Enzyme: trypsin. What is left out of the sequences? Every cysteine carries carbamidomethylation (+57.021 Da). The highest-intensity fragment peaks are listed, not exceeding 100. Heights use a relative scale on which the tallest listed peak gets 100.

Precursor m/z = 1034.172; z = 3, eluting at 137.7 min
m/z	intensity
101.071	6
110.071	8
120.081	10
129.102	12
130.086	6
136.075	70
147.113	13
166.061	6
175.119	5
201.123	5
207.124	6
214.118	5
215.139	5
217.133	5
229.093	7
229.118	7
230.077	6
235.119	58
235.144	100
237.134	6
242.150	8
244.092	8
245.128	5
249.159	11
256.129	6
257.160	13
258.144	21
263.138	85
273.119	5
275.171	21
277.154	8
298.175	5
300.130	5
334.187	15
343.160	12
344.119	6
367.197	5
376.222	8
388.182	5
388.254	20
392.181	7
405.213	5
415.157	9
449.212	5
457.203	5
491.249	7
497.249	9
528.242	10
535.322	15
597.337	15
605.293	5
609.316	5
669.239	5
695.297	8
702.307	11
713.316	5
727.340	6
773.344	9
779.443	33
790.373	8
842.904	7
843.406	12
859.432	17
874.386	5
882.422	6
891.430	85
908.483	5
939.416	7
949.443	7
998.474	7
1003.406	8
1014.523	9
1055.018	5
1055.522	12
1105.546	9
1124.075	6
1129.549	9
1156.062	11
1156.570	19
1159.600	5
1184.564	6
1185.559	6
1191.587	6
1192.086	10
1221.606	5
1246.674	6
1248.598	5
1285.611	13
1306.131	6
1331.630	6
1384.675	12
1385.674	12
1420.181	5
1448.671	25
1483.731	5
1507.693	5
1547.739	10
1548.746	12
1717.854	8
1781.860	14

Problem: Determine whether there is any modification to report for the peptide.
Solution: Yes: oxidation on M19.

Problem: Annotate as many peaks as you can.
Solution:
  147.113 y1
  1285.611 y10
  1448.671 y11
  1547.739 y12
  842.904 y13^2
  1781.860 y14
  998.474 y16^2
  1055.018 y17^2
  1156.062 y19^2
  1191.587 y20^2
  1248.598 y21^2
  263.138 b2
  376.222 b3
  491.249 b4
  605.293 b5
  790.373 b7
  891.430 b8
  1105.546 b10
  129.102 y1-H2O
  130.086 y1-NH3
  1221.606 y10-CH4SO
  1384.675 y11-CH4SO
  1717.854 y14-CH4SO
  882.422 y14-H2O^2
  1124.075 y19-CH4SO^2
  245.128 b2-H2O
  702.307 b6-NH3
  773.344 b7-NH3
  874.386 b8-NH3
  235.144 a2
  201.123 int(LD-CO)
  207.124 int(PH-CO)
  215.139 int(TI)
  229.093 int(NN)
  229.118 int(LD)
  230.077 int(DN)
  235.119 int(PH)
  237.134 int(HV)
  249.159 int(YL-CO)
  277.154 int(YL)
  300.130 int(NNA)
  334.187 int(PHV)
  343.160 int(LDN)
  344.119 int(DNN)
  388.182 int(NATT)
  392.181 int(YLD)
  415.157 int(DNNA)
  449.212 int(VDPH)
  457.203 int(LDNN)
  497.249 int(PHVY)
  110.071 immonium H
  120.081 immonium F
  136.075 immonium Y
  843.406 y13^2 isotope
  1055.522 y17^2 isotope
  1156.570 y19^2 isotope
  1192.086 y20^2 isotope
  1385.674 y11-CH4SO isotope
  1548.746 y12 isotope

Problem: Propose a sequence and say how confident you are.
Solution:
1. VYLDNNATTIVDPHVYDEM(+15.99)EPFFVKK (98%)

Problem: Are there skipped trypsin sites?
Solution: Uncut after K25; total 1.

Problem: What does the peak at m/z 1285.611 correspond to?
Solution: Ion: y10. m/z: 1285.611. Corresponds to the last 10 residues (DEMEPFFVKK), charge 1+.